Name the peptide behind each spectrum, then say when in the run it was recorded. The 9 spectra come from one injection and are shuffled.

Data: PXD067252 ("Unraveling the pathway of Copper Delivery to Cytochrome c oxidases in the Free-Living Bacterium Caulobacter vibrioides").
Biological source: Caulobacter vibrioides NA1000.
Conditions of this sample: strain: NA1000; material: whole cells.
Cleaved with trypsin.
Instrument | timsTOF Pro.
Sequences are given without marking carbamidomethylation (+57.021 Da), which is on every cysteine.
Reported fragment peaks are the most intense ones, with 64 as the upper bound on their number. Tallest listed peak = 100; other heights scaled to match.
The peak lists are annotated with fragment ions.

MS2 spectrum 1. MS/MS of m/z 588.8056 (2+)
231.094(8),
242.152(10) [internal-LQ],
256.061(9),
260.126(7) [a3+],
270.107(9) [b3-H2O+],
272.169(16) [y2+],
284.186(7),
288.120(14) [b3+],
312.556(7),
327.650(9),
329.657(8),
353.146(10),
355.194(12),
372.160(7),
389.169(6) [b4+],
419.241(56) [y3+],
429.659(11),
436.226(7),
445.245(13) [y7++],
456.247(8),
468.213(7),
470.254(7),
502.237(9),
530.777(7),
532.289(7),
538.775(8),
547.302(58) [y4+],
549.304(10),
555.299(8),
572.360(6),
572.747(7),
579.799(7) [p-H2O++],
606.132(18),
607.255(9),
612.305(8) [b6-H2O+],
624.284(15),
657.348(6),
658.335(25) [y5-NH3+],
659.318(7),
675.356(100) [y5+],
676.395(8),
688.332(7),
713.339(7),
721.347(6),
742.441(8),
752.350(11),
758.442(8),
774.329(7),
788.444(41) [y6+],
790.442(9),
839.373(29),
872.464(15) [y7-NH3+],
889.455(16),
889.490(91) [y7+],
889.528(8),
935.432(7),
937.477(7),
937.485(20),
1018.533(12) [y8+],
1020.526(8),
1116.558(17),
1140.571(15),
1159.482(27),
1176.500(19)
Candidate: TGETLQQFPR 99%
Recorded at 27.5 min

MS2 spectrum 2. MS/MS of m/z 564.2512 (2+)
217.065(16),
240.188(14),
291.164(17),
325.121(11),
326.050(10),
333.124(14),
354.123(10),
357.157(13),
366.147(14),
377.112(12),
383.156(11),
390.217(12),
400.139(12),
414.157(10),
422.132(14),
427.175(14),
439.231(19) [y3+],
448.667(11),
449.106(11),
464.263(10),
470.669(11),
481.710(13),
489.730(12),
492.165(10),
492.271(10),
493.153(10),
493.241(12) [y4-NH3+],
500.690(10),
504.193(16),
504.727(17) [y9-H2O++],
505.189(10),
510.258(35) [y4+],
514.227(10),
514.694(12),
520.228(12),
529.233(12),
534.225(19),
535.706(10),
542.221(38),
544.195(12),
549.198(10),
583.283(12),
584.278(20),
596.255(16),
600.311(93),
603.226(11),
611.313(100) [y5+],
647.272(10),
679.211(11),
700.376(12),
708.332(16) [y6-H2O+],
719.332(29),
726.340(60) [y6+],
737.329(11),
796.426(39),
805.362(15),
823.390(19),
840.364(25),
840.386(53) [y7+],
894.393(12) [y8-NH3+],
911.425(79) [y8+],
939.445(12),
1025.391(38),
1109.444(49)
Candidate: TDANDTATYR 99%
Recorded at 14.1 min

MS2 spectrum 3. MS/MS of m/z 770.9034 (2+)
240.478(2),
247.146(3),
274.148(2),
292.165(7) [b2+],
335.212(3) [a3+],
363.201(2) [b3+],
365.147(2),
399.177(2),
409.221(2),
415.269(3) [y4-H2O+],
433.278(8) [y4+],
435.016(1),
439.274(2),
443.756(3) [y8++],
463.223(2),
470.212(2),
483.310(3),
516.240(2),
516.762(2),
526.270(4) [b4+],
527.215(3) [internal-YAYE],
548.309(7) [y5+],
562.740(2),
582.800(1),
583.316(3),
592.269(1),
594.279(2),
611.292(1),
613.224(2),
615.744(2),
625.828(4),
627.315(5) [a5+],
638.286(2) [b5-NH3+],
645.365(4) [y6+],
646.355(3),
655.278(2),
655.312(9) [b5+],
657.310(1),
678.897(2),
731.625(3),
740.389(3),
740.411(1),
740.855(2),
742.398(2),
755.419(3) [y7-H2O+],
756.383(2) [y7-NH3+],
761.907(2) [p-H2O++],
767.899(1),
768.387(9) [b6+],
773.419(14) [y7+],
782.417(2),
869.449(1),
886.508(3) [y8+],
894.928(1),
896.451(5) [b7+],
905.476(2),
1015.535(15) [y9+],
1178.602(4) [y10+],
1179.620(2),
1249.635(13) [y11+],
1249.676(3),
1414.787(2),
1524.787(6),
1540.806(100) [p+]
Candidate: KYAYEIQPDGTKK 99%
Recorded at 19.6 min

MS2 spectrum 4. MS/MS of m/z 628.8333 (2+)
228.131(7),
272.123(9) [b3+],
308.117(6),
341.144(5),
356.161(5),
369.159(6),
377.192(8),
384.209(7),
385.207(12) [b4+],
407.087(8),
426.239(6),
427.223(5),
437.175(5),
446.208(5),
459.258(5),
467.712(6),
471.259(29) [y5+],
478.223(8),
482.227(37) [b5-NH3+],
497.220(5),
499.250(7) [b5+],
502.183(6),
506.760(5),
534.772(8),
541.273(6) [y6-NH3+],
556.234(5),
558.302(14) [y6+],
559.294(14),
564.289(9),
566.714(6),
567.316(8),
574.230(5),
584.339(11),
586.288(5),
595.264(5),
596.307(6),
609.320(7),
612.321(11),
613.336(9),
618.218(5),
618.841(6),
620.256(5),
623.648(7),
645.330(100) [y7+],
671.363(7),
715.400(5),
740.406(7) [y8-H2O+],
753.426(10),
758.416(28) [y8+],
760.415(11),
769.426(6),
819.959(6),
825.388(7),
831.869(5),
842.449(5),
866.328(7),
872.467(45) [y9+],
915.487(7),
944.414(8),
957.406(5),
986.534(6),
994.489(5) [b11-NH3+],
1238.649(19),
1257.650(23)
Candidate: VGDLNLSSPAGAR 99%
Recorded at 28.9 min

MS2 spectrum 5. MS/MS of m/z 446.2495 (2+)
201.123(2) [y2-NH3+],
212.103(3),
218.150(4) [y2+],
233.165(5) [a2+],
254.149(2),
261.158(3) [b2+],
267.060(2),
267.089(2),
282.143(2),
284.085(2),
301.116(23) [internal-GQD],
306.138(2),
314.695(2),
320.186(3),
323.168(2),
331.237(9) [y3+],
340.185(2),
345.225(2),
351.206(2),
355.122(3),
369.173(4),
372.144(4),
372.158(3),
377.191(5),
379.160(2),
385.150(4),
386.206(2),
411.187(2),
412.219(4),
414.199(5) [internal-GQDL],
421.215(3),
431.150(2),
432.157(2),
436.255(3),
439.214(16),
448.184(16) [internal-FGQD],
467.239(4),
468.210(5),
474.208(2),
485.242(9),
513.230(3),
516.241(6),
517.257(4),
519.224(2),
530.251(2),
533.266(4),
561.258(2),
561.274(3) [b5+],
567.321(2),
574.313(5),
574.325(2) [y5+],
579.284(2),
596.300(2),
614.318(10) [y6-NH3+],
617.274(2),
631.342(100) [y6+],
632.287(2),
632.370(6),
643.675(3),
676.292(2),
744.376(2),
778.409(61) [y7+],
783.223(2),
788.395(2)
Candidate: LFGQDLAK 98%
Recorded at 29.7 min

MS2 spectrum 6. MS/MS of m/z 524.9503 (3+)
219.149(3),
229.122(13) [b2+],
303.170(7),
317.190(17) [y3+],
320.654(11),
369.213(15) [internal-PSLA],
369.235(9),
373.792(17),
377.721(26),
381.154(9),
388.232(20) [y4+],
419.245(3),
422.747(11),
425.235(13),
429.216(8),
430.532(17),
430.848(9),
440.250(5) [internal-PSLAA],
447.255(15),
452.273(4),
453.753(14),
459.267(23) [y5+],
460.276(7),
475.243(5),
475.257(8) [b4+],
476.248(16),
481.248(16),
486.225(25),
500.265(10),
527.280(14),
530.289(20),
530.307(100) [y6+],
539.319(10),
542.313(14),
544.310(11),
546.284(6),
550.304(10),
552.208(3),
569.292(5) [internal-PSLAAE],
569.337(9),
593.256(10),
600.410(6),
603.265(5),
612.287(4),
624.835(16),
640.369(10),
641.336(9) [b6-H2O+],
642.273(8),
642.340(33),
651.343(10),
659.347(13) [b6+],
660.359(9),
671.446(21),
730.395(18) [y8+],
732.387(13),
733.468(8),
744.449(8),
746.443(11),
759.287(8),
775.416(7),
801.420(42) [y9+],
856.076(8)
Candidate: VEVFPSLAAEAAAAAR 99%
Recorded at 41.1 min

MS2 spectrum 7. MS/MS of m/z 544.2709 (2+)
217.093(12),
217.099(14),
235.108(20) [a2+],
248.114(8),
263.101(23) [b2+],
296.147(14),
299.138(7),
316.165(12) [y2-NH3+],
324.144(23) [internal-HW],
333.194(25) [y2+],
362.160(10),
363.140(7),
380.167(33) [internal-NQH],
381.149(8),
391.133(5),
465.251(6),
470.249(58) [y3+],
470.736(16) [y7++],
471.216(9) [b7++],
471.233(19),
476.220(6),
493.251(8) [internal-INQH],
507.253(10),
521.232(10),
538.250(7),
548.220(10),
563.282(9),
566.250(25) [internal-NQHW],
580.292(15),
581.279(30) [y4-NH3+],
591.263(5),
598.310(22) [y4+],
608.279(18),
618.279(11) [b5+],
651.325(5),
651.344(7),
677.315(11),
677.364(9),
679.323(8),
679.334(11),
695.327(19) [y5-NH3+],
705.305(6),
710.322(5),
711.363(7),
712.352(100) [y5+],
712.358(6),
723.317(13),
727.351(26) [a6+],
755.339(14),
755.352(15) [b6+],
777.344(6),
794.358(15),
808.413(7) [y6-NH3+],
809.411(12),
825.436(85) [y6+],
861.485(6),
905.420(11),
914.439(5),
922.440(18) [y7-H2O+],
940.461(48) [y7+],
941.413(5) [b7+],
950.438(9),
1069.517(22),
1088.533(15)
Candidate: FDINQHWK 99%
Recorded at 28.0 min

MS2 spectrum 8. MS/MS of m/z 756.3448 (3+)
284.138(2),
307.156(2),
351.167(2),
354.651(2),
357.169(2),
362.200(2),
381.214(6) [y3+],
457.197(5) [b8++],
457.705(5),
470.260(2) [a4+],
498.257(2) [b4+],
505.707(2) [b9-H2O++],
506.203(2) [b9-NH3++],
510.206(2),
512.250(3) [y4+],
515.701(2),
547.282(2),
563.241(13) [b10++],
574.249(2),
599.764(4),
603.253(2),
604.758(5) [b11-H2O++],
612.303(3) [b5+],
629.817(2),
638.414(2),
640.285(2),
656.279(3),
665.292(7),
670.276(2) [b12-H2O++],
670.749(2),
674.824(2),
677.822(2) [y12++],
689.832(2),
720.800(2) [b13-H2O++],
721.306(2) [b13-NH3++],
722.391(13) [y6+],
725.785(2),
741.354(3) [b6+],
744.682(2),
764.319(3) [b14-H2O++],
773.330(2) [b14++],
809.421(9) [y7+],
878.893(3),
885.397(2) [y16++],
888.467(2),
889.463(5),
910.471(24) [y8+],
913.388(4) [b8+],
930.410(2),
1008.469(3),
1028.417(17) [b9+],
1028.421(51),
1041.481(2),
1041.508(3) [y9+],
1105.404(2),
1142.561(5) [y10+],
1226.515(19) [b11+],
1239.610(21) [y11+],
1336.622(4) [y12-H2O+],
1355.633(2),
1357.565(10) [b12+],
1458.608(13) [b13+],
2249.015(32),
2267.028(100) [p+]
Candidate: RFGHNEGDDPTMTSPLMYAK 99%
Recorded at 32.3 min

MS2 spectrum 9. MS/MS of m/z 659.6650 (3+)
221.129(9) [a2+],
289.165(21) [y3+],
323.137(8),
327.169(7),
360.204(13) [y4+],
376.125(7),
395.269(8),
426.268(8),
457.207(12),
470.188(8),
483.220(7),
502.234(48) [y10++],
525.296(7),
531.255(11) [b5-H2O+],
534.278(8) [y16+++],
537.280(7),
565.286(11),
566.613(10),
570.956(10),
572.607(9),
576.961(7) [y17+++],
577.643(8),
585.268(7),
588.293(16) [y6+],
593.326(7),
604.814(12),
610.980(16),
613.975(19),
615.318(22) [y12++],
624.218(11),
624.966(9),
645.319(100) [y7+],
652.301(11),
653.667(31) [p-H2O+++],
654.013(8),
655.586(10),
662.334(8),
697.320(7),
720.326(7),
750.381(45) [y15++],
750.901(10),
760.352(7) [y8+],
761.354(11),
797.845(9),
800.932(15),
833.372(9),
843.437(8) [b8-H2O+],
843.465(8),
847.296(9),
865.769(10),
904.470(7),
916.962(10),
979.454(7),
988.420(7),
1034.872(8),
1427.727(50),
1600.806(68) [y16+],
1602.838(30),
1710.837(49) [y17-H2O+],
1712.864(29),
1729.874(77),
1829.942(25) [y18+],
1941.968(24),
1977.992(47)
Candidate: FTQTAAQLLDKDGPMAGGR 99%
Recorded at 34.0 min